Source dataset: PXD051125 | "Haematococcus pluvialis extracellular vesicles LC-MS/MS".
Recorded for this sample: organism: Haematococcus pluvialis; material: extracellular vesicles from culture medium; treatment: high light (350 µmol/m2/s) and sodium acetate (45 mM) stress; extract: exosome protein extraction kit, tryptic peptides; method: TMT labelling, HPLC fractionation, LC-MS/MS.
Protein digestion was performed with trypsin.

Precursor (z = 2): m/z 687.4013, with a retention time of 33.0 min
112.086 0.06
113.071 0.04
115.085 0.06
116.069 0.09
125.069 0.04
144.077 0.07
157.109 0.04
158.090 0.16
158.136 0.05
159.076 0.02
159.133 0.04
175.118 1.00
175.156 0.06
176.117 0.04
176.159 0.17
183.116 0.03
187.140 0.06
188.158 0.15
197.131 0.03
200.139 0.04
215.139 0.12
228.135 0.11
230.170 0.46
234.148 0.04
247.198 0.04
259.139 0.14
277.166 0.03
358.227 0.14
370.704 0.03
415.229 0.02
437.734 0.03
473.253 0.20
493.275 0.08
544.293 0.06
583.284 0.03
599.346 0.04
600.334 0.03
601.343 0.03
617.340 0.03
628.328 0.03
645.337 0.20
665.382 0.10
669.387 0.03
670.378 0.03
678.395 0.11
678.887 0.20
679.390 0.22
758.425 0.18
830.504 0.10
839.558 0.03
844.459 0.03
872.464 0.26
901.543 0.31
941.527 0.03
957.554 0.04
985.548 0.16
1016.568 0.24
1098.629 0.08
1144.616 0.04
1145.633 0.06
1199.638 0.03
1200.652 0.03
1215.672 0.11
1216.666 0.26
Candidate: [+229.1629]-QDATLNLITR, probability 99%
PTMs: a TMT 6/10/11-plex tag on the N-terminus | Precursor mass error: +0.2 ppm | Matched intensity: 69% | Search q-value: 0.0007 | Residues whose order the peaks leave open: none
Peak identities: 112.086: immonium R-NH3 | 157.109: y1-H2O | 158.090: y1-NH3 | 175.118: y1 | 200.139: int. LN-CO | 215.139: int. TL | 228.135: int. LN | 230.170: whole tag | 259.139: y2-NH3 | 358.227: b1 | 473.253: b2 | 544.293: b3 | 599.346: y5-NH3 | 617.340: a4 | 645.337: b4 | 678.395: parent-H2O 2+ | 678.887: parent-NH3 2+ | 679.390: parent-NH3 2+ isotope | 758.425: b5 | 830.504: y7 | 872.464: b6 | 901.543: y8 | 957.554: a7 | 985.548: b7 | 1016.568: y9 | 1098.629: b8